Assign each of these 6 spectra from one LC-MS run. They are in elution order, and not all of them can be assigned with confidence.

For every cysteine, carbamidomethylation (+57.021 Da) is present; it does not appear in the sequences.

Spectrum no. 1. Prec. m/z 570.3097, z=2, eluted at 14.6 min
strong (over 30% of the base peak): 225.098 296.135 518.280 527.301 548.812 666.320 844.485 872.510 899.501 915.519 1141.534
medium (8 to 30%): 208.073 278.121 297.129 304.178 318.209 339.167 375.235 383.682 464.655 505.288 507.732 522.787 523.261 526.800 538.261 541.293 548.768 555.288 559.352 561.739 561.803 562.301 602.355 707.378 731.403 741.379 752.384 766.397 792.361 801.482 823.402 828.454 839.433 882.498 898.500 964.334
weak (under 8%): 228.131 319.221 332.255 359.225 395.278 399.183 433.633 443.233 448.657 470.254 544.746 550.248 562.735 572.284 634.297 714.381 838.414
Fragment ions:
b_2	225.098
b_3-H2O	278.121
b_3	296.135
y_2	318.209
y_3	375.235
y_9-NH3²⁺	518.280
y_9²⁺	526.800
b_5	538.261
prec-NH3²⁺	561.803
prec-NH3²⁺ isotope	562.301
y_5	602.355
b_6	666.320
y_6-NH3	714.381
y_6	731.403
y_7	844.485
y_8-NH3	898.500
y_8	915.519
Peptide: SHAIEQVGK[Carbamyl]K
Probability: 0.70
Competing matches: SHAIEQVGKK[Carbamyl] - 0.15
The site of the modification is ambiguous.
From protein: Ketol-acid reductoisomerase (NADP(+)) (ilvC, P58256) | Species: Escherichia coli | Measured neutral mass: 1138.605 Da

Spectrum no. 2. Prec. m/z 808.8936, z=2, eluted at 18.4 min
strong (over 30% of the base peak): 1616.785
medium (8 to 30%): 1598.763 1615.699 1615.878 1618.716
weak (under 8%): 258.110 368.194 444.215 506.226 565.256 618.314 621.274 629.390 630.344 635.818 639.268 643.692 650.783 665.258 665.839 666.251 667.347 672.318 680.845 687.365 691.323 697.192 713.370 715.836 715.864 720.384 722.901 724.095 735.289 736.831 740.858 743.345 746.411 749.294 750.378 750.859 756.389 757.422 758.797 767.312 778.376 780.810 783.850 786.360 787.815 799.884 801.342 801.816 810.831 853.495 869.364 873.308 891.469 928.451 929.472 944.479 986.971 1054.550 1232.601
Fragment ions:
b_3	258.110
b_4-H2O	368.194
b_11²⁺	565.256
b_12-NH3²⁺	621.274
y_6	687.365
y_13²⁺	715.864
prec-H2O²⁺	799.884
y_8	944.479
prec	1616.785
Peptide: ADAKTDAEQAQELAR
Probability: 0.40
Competing matches: nothing close
Measured neutral mass: 1615.773 Da

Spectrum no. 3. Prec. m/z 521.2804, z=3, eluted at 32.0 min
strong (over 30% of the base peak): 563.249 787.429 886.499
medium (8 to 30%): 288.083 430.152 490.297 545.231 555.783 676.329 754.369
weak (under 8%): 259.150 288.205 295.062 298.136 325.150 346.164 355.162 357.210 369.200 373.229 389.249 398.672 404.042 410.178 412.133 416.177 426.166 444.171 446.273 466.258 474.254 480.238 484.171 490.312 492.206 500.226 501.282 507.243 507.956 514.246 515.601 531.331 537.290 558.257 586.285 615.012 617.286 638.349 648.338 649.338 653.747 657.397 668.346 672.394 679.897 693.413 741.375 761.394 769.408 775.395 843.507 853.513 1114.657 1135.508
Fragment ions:
int. GDD	288.083
y_3	389.249
int. KGDD	416.177
y_4	490.297
prec-NH3³⁺	515.601
b_5-H2O	545.231
b_5	563.249
a_6	648.338
y_6	672.394
b_6	676.329
b_7	775.395
y_7	787.429
y_8	886.499
Peptide: FKGDDIVDT[Dehydrated]VTLTR
Probability: 0.35
Competing matches: nothing close
Measured neutral mass: 1560.819 Da

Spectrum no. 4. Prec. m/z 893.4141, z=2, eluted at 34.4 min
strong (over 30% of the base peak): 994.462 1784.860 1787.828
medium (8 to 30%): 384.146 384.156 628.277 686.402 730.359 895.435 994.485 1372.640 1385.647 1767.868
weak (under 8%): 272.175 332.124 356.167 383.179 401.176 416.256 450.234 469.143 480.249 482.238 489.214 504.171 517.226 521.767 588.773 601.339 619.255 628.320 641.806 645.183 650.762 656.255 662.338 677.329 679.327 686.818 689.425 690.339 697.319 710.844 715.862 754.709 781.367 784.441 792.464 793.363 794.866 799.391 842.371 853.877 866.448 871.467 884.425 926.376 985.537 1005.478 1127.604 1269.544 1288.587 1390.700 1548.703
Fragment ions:
b_5-NH3	384.156
b_5	401.176
y_9-NH3²⁺	489.214
b_7-NH3	628.277
y_6	677.329
prec-H2O²⁺	884.425
b_10	994.462
y_11	1288.587
y_12	1385.647
Peptide: AGTGNPFFTTDSAACLR
Probability: 0.80
Competing matches: nothing close
Measured neutral mass: 1784.814 Da

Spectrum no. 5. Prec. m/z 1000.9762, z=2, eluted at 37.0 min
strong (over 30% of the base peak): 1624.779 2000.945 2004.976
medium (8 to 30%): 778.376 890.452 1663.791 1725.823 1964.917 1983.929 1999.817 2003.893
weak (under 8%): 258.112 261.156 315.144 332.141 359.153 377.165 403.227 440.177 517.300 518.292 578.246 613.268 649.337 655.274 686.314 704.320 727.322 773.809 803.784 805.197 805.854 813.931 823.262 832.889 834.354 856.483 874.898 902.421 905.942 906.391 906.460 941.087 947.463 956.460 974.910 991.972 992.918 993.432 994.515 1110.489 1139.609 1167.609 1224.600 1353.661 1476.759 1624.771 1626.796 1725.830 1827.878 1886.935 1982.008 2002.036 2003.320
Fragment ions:
b_3-H2O	258.112
y_2	261.156
b_4-H2O	359.153
b_4	377.165
y_5	518.292
y_6	649.337
y_7	778.376
b_9	834.354
prec-H2O²⁺	991.972
b_11	1110.489
y_10	1167.609
y_12	1353.661
y_15	1624.779
y_16	1725.830
prec	2000.945
Peptide: SSTTPSSGEYLLEMSGINK
Probability: 0.99
Competing matches: nothing close
Chemical formula: C84H137N21O33S | Mass error: -1.5 ppm | From protein: Galactose/methyl galactoside import ATP-binding protein MglA (mglA, Q8X5D9) | Species: Escherichia coli | Measured neutral mass: 1999.938 Da | Order not fixed by the main ion series: S1-T3, P5-S7, G8-E9, Y10-L11, S15-I17, N18-K19

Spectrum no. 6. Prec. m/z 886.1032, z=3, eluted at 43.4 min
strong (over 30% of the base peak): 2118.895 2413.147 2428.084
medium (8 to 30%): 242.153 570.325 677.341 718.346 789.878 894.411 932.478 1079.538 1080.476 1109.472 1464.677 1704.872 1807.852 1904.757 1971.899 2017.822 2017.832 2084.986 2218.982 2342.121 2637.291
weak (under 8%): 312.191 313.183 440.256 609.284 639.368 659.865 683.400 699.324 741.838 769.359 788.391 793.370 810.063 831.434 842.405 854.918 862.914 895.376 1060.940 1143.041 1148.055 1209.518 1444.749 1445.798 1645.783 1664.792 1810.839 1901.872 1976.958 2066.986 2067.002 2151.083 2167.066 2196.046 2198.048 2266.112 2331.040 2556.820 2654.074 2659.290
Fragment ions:
y_6	718.346
y_7	831.434
b_16²⁺	862.914
y_8	932.478
y_9	1079.538
b_14	1464.677
b_17-H2O	1807.852
b_19	2067.002
b_20	2196.046
Peptide: GDGSNQHPTQTLLDLFTIQETQGR
Probability: 0.75
Competing matches: nothing close
Measured neutral mass: 2655.288 Da

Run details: Species in the dataset: Saccharomyces cerevisiae and Escherichia coli str. K-12 substr. W3110. Experimental condition: extract: newly synthesised protein eluate (amino acid-blocked streptavidin beads). Enzyme used for proteolysis: trypsin. What were the spectra measured on? Bruker Daltonics timsTOF series.